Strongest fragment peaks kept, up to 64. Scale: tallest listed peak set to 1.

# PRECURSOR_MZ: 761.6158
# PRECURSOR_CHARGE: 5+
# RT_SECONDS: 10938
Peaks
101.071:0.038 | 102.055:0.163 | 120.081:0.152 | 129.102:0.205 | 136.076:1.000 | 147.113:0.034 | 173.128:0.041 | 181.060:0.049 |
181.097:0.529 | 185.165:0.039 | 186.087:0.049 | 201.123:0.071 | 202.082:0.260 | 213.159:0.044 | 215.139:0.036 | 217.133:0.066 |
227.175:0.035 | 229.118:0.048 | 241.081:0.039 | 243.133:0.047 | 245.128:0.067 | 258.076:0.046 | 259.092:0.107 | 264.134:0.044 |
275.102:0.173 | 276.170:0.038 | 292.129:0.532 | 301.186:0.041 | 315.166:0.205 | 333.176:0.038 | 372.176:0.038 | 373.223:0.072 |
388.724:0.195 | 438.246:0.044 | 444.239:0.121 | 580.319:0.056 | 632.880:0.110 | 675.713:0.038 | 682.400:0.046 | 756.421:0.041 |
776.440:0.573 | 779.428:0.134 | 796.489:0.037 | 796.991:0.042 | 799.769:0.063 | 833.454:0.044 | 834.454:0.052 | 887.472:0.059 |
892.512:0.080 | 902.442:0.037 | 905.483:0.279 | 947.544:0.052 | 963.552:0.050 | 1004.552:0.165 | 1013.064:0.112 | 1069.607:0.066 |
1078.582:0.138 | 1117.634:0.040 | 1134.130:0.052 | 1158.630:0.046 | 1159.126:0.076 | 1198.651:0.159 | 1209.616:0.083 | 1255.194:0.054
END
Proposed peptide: YQPFKPLSIGGIIILKDTSEDIEELVEPVAAHGPK
Estimated confidence: probable
Modifications: none; Calculated mass: 3803.0397 Da; Source protein: 26S proteasome non-ATPase regulatory subunit 1 (PSMD1, Q99460); Organism: Homo sapiens; Neutral mass: 3803.043 Da
Ions assigned: 101.071 (imm(Q)), 102.055 (imm(E)), 120.081 (imm(F)), 129.102 (y1-H2O), 136.076 (imm(Y)), 147.113 (y1), 173.128 (int(LS-CO)), 185.165 (int(LV-CO)), 201.123 (int(LS)), 213.159 (int(LV)), 215.139 (int(IE-CO)), 217.133 (int(PF-CO)), 227.175 (int(II)), 229.118 (int(DI)), 241.081 (int(EE-H2O)), 243.133 (int(IE)), 245.128 (int(PF)), 259.092 (int(EE)), 264.134 (a2), 275.102 (b2-NH3), 276.170 (int(FK)), 292.129 (b2), 301.186 (y3), 315.166 (int(SIGG)), 372.176 (int(IEE)), 373.223 (int(PFK)), 388.724 (y8^2), 438.246 (y4), 444.239 (y9-H2O^2), 580.319 (y6), 776.440 (y8), 887.472 (y9-H2O), 905.483 (y9), 1004.552 (y10), 1117.634 (y11), 1158.630 (b21^2), 1159.126 (b21^2 13C)

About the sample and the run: Species of origin: Homo sapiens. Digestion protease: trypsin. The experiment used HCD for fragmentation.